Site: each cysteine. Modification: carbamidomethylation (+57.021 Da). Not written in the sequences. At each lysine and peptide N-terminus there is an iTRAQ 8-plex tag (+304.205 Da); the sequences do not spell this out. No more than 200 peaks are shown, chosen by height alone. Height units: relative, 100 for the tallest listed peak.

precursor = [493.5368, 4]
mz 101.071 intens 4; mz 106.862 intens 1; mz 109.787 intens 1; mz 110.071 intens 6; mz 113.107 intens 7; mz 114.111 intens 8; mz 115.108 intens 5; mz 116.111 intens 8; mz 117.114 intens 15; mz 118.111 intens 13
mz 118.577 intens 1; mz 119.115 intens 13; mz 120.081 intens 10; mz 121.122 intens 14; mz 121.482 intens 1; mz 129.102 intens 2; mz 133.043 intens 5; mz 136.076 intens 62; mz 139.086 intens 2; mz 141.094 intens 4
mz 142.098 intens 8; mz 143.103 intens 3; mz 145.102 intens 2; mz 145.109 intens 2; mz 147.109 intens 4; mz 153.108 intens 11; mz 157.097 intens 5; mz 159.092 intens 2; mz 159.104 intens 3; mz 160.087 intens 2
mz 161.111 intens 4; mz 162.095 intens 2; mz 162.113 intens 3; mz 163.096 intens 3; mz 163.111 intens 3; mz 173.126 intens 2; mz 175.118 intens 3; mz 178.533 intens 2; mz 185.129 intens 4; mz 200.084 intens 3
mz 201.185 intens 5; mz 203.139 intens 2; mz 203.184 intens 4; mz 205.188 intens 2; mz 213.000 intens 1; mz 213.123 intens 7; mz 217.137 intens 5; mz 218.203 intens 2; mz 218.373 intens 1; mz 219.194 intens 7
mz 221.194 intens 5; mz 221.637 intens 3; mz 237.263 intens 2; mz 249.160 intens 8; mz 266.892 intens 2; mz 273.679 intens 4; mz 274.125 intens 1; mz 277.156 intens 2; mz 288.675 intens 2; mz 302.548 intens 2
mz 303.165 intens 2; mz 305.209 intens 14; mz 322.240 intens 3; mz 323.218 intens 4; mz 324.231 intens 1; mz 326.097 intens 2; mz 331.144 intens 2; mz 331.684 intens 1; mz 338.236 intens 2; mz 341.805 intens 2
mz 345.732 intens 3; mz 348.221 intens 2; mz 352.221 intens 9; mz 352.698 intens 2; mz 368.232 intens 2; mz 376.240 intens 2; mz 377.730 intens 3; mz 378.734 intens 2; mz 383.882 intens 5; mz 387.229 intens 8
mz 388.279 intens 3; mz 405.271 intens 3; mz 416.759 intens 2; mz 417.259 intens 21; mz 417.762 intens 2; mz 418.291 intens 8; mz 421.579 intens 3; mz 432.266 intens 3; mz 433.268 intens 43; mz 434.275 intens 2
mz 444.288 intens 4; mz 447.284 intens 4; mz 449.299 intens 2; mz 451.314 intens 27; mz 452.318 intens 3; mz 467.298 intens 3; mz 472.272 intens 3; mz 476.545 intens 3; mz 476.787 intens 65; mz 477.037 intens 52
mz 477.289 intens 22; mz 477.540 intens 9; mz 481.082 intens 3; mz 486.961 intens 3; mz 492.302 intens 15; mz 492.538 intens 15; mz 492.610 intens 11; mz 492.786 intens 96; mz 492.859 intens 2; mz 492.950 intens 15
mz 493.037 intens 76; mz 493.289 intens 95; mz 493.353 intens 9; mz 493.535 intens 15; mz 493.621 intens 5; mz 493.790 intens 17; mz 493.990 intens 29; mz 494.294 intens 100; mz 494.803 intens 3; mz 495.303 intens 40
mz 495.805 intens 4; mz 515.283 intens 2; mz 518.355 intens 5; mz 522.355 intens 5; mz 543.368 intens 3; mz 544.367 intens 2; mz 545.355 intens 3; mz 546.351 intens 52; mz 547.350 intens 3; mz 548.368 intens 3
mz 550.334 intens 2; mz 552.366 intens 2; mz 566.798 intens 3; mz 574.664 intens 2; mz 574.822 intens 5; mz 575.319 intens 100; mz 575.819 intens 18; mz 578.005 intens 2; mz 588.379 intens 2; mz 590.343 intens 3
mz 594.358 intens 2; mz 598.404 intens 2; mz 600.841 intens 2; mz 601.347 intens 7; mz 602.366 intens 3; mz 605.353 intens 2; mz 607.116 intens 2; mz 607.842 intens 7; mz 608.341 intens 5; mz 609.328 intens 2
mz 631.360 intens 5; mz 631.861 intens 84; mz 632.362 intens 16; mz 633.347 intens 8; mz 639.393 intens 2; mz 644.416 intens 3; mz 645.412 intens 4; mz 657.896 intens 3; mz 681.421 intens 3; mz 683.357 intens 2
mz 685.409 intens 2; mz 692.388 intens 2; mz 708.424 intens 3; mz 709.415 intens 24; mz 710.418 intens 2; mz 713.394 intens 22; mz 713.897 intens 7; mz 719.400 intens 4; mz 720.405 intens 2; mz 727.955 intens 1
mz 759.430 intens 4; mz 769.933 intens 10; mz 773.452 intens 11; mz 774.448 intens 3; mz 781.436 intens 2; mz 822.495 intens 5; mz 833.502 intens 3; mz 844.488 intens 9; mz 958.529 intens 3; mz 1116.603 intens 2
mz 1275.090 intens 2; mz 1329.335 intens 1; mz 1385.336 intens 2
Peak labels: y_1 +K 451.314, y_4 +PER 833.502, y_4++ 417.259, y_7++ +CGV 575.319, y_7+++ 383.882, y_8++ +L 631.861, y_8+++ 421.579, y_9++ +Y 713.394, y_10++ +L 769.933, b_1 +Q 433.268, b_2 +L 546.351, b_3 +Y 709.415, b_4 +L 822.495, y_7-NH3++ 566.798, b_3-NH3 692.388, a_1 405.271, a_2 518.355, a_3 681.421, precursor++++ 493.535, int GV-CO 129.102, int GV 157.097, int LCG 331.144, Q immonium 101.071, C(cam) immonium 133.043, Y immonium 136.076, intact tag 305.209, reporter 113.107, reporter 114.111, reporter 115.108, reporter 116.111, reporter 117.114, reporter 118.111, reporter 119.115, reporter 121.122, y_4++ isotope 417.762, b_1 isotope 434.275, y_1 isotope 452.318, precursor++++ isotope 493.790, b_2 isotope 547.350, y_7++ isotope 575.819, y_8++ isotope 632.362, b_3 isotope 710.418, y_9++ isotope 713.897
Leading candidate: QLYLCGVPERK
Posterior probability: 0.98
Mods: only the fixed ones; Calculated monoisotopic mass: 1970.1233 Da; Explained intensity: 39%; Cleavages seen: 6 of 10; Source protein: Aminoacyl-transfer RNA synthetases class-II family profile domain-containing protein (PHATRDRAFT_44902, B7FW24); Observed mass: 1970.118 Da; Order not shown by the fragments: C5-V7, P8-R10

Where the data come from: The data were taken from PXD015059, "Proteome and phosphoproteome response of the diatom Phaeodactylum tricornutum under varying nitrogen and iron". Source species: Phaeodactylum tricornutum. Experimental condition: material: cells. The peptides come from proteins digested with trypsin. Instrument for these spectra: LTQ Orbitrap Velos.